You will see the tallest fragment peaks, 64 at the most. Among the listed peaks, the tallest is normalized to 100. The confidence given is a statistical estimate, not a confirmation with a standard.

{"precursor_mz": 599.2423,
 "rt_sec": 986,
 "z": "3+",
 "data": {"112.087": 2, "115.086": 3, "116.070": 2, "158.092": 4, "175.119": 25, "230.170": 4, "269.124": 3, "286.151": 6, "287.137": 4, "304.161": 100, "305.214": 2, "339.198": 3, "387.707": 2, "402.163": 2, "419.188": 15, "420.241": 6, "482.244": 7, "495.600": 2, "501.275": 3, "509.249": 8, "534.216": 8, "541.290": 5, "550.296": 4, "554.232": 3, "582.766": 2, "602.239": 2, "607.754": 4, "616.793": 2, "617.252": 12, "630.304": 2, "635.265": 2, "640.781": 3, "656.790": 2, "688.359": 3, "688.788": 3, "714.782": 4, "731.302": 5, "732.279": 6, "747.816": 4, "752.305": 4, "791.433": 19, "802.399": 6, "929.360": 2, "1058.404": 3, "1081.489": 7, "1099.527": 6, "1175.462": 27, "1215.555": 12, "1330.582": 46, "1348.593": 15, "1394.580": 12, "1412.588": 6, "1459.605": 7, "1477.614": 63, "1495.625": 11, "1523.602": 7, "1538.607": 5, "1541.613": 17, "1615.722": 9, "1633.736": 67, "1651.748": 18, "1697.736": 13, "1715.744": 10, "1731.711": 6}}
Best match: (+304.21)-DRENM(+15.99)DT(+79.97)DDER
Match confidence: 99%
Mods: a TMTpro tag on the N-terminus, oxidation on M5 and phosphorylation on T7
Formula: C59[13C]7H108N19[15N]2O33PS
Precursor mass error: -0.1 ppm
Share of listed intensity explained: 33%
Bond coverage: 6 of 10
Species: Mus musculus
Observed mass: 1794.705 Da
Peak identities: y1 at 175.12, y2 at 304.16, y3 at 419.19, y4 at 534.22, b1 at 420.24, b6 at 1081.49, y1-NH3 at 158.09, y2-H2O at 286.15, y2-NH3 at 287.14, y3-NH3 at 402.16, y5-H3PO4 at 617.25, y6-H3PO4 at 732.28, b3-NH3 at 688.36, b4-NH3 at 802.40, b7-H3PO4^2+ at 582.77, b9-H3PO4 at 1394.58, immonium R-NH3 at 112.09, cleaved tag at 305.21

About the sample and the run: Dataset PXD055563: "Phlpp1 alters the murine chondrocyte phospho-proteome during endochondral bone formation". Sample from Mus musculus. Sample details: material: chondrocytes; extract: phosphopeptide enriched (Fe-NTA); fraction: 04. Digested with trypsin. Instrument for these spectra: Orbitrap Fusion Lumos.